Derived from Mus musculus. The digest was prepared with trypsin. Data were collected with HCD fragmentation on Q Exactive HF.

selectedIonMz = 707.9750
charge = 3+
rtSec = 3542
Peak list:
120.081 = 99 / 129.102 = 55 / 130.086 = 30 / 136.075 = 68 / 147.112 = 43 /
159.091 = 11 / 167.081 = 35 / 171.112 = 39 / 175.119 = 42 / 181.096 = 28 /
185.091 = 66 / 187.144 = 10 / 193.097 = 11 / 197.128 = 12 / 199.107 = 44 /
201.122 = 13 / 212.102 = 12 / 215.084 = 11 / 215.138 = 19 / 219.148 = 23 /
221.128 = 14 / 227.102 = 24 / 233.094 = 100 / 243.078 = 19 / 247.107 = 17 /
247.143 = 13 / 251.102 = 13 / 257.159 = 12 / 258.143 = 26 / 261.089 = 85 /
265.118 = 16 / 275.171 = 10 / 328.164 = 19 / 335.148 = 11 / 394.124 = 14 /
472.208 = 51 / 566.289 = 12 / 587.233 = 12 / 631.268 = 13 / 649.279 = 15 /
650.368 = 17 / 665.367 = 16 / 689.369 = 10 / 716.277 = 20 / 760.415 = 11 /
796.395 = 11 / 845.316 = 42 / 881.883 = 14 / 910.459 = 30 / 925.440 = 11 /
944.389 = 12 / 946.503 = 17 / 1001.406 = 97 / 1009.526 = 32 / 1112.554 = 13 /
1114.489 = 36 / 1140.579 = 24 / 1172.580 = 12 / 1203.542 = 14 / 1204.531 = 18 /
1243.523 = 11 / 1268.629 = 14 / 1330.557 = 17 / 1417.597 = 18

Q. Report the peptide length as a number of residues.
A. 18 residues long.

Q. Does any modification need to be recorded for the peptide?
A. Yes, it bears carbamidomethylation on C17.

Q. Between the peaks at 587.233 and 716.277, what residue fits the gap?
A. Measured gap 129.044 versus residue mass 129.043: a match to glutamate (E).

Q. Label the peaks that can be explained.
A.
imm F: 120.08
internal IG: 171.11
y1: 175.12
internal PT-H2O: 181.10
internal VP: 197.13
internal PT: 199.11
a2: 233.09
b2-H2O: 243.08
b2: 261.09
y2: 335.15
y3: 472.21
y4: 587.23
internal PTFSSE: 649.28
y5: 716.28
y6: 845.32
y15++: 881.88
y7: 944.39
y8: 1001.41
y9: 1114.49
y10: 1243.52
y11: 1330.56
y12: 1417.60

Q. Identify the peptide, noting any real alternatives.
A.
#1 EMVPTFSSEIGVEEDHC(+57.02)R (confident)